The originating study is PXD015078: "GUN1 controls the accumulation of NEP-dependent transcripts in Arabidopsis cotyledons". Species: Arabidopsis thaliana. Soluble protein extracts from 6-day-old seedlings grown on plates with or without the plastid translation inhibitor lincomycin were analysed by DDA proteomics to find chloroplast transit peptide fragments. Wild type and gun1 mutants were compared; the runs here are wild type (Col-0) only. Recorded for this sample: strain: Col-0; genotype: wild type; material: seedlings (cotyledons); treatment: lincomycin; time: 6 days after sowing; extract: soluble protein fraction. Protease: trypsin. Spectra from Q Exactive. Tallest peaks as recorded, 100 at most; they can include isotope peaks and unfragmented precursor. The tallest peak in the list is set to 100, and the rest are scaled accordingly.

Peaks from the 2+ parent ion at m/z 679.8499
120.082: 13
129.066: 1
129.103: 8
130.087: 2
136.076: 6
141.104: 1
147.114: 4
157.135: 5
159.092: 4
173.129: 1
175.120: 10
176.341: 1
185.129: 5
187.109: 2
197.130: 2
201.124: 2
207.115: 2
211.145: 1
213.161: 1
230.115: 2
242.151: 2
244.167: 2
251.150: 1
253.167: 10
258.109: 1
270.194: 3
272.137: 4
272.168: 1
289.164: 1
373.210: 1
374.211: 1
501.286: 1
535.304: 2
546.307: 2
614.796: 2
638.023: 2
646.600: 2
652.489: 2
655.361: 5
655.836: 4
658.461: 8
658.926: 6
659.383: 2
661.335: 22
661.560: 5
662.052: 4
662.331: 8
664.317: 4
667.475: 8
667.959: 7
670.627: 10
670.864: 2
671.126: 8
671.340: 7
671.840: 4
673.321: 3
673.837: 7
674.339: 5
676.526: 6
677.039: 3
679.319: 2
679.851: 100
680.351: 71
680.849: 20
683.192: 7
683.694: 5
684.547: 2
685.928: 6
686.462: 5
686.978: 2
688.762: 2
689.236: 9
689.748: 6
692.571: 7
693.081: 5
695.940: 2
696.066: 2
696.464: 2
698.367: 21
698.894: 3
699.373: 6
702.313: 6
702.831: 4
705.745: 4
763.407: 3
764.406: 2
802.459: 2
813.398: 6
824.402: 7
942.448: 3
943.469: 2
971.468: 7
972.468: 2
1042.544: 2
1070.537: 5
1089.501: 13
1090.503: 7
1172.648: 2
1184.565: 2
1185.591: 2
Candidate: LRFEDYFVNR - 0.99
Modified residues: none
Formula: C63H91N17O17
Theoretical neutral mass: 1357.6779 Da
Error: +5.4 ppm
Intensity explained: 58%
Backbone bonds with an ion: 7 of 9
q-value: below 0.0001
Annotated peaks:
120.082 → imm F
136.076 → imm Y
175.120 → y1
253.167 → b2-NH3
270.194 → b2
272.137 → y2-NH3
289.164 → y2
535.304 → y4
546.307 → b4
614.796 → y9-NH3^2
661.335 → b5
671.340 → p-NH3^2
671.840 → p-NH3^2 iso1
679.851 → p^2
680.351 → p^2 iso1
680.849 → p^2 iso2
698.367 → y5
699.373 → y5 iso1
813.398 → y6
824.402 → b6
943.469 → a7
971.468 → b7
972.468 → b7 iso1
1042.544 → a8
1070.537 → b8
1089.501 → y8
1090.503 → y8 iso1